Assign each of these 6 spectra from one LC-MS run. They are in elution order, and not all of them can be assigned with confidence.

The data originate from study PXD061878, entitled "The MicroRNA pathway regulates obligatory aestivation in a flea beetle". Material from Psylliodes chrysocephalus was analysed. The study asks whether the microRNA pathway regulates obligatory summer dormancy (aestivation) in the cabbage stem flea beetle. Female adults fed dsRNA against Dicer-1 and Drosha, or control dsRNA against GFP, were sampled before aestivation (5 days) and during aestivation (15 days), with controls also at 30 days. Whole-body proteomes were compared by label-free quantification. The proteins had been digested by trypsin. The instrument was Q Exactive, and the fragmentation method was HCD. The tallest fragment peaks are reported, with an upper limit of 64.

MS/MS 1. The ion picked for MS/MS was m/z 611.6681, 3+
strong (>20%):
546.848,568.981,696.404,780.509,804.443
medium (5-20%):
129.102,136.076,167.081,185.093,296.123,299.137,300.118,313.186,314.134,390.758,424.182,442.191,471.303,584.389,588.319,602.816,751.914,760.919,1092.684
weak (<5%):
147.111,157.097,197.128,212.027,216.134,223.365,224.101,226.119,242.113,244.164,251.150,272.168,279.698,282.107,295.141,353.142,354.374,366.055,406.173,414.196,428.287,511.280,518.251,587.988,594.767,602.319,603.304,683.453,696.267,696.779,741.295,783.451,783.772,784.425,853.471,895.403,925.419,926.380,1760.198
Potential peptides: {"AGPSEPSDPSKPVIAKPR": "99%"}
Theoretical neutral mass: 1831.9792 Da; Bond coverage: 11 of 17; Source protein: non-specific serine/threonine protein kinase (PSYICH_LOCUS4557, A0A9P0CR31)
Explained peaks: 157.097 (PS-CO internal) | 167.081 (PS-H2O internal) | 185.093 (PS internal) | 197.128 (PV internal) | 216.134 (SK internal) | 224.101 (GPS-H2O internal) | 226.119 (b3) | 242.113 (GPS internal) | 272.168 (y2) | 282.107 (PSD-H2O internal) | 295.141 (b4-H2O) | 296.123 (PSE-H2O internal) | 300.118 (PSD internal) | 313.186 (PSK internal) | 314.134 (PSE internal) | 390.758 (y7++) | 414.196 (a5) | 424.182 (b5-H2O) | 442.191 (b5) | 471.303 (y4) | 546.848 (y10++) | 568.981 (y16+++) | 584.389 (y5) | 587.988 (y17+++) | 683.453 (y6) | 696.404 (y13++) | 741.295 (b8) | 751.914 (y14-H2O++) | 760.919 (y14++) | 780.509 (y7) | 804.443 (y15++) | 1092.684 (y10)

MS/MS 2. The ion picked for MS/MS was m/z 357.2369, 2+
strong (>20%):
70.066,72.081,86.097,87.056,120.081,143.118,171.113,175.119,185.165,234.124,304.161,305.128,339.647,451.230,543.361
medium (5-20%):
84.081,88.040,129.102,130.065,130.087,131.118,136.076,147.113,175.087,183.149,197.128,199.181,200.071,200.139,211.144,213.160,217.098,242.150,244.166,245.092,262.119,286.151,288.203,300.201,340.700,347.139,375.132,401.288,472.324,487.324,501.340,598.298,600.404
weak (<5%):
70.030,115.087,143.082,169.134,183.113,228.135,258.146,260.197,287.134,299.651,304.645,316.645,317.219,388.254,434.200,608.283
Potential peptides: no peptide assigned

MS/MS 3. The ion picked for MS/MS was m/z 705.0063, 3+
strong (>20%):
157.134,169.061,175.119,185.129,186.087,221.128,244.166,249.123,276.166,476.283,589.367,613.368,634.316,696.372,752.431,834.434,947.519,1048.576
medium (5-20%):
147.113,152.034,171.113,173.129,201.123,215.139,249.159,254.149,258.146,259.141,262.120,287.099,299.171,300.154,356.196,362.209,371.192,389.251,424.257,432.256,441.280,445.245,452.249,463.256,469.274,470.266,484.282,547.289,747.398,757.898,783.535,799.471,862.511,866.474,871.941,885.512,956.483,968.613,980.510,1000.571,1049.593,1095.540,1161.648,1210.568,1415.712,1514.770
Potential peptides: no peptide assigned
A peptide near this m/z would explain some peaks: TFLTLSLSDVASR (2+), giving 175.119 (y1) | 249.123 (b2) | 362.209 (b3) | 432.256 (y4) | 463.256 (b4) | 634.316 (y6) | 747.398 (y7) | 834.434 (y8) | 947.519 (y9) | 1161.648 (y11)

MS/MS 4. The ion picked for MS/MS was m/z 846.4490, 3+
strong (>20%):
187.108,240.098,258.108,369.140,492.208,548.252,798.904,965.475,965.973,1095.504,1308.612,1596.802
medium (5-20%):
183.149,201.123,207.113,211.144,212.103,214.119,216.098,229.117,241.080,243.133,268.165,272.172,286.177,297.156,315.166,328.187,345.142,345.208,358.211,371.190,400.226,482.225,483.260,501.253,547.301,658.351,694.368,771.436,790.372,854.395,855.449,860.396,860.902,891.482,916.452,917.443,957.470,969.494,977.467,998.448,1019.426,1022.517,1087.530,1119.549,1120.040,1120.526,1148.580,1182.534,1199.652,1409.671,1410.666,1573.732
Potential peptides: {"SVVNTVDLIPNGEWEILSHSTVK": "90%"}
Theoretical neutral mass: 2536.3173 Da; Bond coverage: 8 of 22; Source protein: Neurotransmitter-gated ion-channel ligand-binding domain-containing protein (PSYICH_LOCUS189, A0A9P0CB00)
Explained peaks: 187.108 (b2) | 268.165 (b3-H2O) | 286.177 (b3) | 297.156 (VNT-H2O internal) | 315.166 (VNT internal) | 328.187 (VDL internal) | 483.260 (b5-H2O) | 658.351 (y6) | 771.436 (y7) | 798.904 (y14++) | 855.449 (y15++) | 969.494 (y17++) | 1199.652 (y10) | 1596.802 (y14)

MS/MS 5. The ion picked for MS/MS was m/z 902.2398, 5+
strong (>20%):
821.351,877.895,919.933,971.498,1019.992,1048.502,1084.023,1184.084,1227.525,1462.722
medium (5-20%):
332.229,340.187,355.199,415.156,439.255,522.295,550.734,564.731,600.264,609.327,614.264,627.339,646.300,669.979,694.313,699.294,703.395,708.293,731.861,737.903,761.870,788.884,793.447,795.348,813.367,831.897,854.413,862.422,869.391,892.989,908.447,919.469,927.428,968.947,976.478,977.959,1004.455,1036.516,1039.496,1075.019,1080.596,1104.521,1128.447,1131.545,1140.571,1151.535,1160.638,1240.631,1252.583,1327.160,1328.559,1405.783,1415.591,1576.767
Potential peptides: no reliable match

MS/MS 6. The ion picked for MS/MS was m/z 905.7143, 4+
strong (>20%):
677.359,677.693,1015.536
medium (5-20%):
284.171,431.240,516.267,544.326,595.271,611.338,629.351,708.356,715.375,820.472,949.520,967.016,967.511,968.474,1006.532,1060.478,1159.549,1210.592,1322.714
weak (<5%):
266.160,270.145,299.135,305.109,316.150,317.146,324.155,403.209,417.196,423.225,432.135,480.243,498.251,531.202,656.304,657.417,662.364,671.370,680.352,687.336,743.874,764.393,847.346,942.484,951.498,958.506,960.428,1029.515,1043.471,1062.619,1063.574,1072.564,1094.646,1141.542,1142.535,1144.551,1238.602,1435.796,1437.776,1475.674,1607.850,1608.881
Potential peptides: unidentified